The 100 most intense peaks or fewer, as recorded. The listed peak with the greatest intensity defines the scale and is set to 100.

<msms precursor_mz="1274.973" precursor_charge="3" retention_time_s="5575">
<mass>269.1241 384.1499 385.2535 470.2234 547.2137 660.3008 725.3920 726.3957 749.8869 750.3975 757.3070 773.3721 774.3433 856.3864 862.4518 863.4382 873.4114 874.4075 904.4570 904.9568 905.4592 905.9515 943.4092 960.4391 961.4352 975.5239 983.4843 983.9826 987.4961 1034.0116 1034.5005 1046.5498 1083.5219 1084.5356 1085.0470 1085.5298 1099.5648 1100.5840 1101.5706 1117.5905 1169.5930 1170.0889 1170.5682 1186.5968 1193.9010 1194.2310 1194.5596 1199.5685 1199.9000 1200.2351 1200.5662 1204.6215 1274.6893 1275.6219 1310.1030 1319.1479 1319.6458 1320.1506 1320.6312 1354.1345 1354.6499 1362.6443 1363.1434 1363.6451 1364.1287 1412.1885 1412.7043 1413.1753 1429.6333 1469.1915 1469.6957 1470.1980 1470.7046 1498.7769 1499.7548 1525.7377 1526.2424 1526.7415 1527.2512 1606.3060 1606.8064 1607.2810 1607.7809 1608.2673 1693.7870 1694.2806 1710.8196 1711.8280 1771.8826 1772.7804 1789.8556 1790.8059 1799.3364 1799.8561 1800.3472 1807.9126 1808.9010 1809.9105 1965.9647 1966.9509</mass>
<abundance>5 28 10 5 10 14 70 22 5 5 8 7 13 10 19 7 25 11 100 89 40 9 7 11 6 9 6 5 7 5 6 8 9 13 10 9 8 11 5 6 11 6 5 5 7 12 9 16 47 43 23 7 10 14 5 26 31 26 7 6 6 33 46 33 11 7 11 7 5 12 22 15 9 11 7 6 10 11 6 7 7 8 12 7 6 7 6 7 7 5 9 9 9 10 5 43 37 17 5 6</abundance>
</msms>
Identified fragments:
385.2535: y3 +PLR
725.3920: y7
862.4518: y8 +H
975.5239: y9 +L
1046.5498: y10 +A
1117.5905: y11 +A
1204.6215: y12 +S
1498.7769: y14 +FF
749.8869: y14 2+
1807.9126: y17 +PPD
904.4570: y17 2+
1965.9647: y19 +GT
983.4843: y19 2+
1034.0116: y20 2+ +T
1084.5356: y21 2+ +T
1169.5930: y23 2+ +AV
1319.1479: y26 2+ +PSD
1362.6443: y27 2+ +S
1412.1885: y28 2+ +V
1469.1915: y29 2+ +N
1525.7377: y30 2+ +L
1607.2810: y31 2+ +Y
1199.5685: y35 3+
773.3721: b7
1099.5648: b10 +LNV
1186.5968: b11 +S
1100.5840: y11-NH3
1693.7870: y16-NH3
1354.1345: y27-NH3 2+
1789.8556: y35-H2O 2+
1710.8196: b34-H2O 2+
269.1241: internal PNG
384.1499: internal PNGD
470.2234: internal PSDAV
547.2137: internal PNGDY
726.3957: y7 isotope
904.9568: y17 2+ isotope
905.4592: y17 2+ 2nd isotope
983.9826: y19 2+ isotope
1085.0470: y21 2+ isotope
1170.0889: y23 2+ isotope
1199.9000: y35 3+ isotope
1200.2351: y35 3+ 2nd isotope
1200.5662: y35 3+ 3rd isotope
1319.6458: y26 2+ isotope
1320.1506: y26 2+ 2nd isotope
1363.1434: y27 2+ isotope
1363.6451: y27 2+ 2nd isotope
1469.6957: y29 2+ isotope
1470.1980: y29 2+ 2nd isotope
1470.7046: y29 2+ 3rd isotope
1526.2424: y30 2+ isotope
1526.7415: y30 2+ 2nd isotope
1527.2512: y30 2+ 3rd isotope
1607.7809: y31 2+ isotope
1808.9010: y17 isotope
1809.9105: y17 2nd isotope
Proposed peptide: LLPNGDYLNVSPSDAVTTGTPPDFFSAALHPGGEPLR (99%)
Modified residues: none; Monoisotopic mass: 3821.8901 Da; Matched intensity: 75%; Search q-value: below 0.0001; Organism: Homo sapiens

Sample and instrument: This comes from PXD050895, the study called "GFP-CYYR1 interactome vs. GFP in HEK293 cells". Organism of origin: Homo sapiens. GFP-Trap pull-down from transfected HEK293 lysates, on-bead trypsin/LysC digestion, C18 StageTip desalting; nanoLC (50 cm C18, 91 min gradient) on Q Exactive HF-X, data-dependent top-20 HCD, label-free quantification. Peptides were generated by digestion with trypsin. Peptides were fragmented with HCD and the spectra were recorded on Q Exactive HF-X.